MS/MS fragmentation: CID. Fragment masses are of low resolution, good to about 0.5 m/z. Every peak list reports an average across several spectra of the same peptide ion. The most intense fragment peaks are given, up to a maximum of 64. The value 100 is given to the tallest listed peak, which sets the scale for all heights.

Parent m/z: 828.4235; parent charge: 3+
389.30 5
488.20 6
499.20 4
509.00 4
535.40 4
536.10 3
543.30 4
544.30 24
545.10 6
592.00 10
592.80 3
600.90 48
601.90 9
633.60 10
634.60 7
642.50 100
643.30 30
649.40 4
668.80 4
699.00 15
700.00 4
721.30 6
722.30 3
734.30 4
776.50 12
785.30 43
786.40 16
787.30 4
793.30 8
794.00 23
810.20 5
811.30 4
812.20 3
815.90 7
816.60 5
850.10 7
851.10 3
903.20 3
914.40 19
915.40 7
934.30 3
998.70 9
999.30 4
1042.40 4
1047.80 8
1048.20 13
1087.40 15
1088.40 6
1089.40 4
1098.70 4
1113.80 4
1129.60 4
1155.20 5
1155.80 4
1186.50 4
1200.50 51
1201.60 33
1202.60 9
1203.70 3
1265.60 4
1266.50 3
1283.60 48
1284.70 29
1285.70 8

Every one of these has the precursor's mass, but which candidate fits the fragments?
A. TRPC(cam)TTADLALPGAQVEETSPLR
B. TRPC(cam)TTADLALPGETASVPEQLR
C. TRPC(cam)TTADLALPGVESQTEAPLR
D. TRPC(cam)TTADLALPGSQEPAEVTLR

Answer: D
Matches among the b and y ions: 17 for A, 19 for B, 17 for C and 26 for D.

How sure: 99%
Interpreted peaks:
389.30 y3
488.20 y4
544.30 b10 2+
592.00 b11-H2O 2+
600.90 b11 2+
642.50 y12 2+
649.40 b12 2+
699.00 y13 2+
721.30 b14 2+
734.30 y14 2+
776.50 b15-H2O 2+
785.30 y7 or b15 2+
914.40 y8
915.40 y8 13C
998.70 b19 2+
1042.40 y9
1048.20 b20 2+
1087.40 b10
1088.40 b10 13C
1129.60 y10
1155.20 b22 2+
1186.50 y11
1200.50 b11
1201.60 b11 13C
1265.60 y12-H2O
1283.60 y12
1284.70 y12 13C